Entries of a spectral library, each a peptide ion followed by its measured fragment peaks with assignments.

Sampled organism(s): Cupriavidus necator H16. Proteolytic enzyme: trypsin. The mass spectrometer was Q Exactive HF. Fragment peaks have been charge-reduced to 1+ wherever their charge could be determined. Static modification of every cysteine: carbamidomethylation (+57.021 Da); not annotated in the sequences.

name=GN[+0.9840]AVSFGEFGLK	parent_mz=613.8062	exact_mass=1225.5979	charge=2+
ProductMz int       annotation
=============================
120.081   31        imm F
127.050   26
129.103   23        y1-18
130.087   11        y1-17
143.118   40        int(AV-28)
145.061   16        a2
147.113   26        y1
171.113   12        int(AV)
172.072   7
173.056   44        b2
185.165   37
187.071   11        int(N[+0.9840]A)
187.108   7         int(VS)
198.088   11
199.108   8
207.112   12        int(SF-28)
211.006   19
216.098   18        a3
226.082   10        b3-18
227.103   8
235.108   7         int(SF)
244.093   100       b3
255.145   7
258.146   7         int(AVS)
260.088   7
260.196   8         y2
270.182   7
297.156   27
315.167   10
317.219   23        y3
331.125   7
334.141   10        int(FGE)
391.160   7         int(GEFG)
464.288   25        y4
650.352   26        y6
797.422   25        y7
855.519   7
884.454   85        y8
983.516   10        y9
1013.582  32
END
Estimated confidence: very high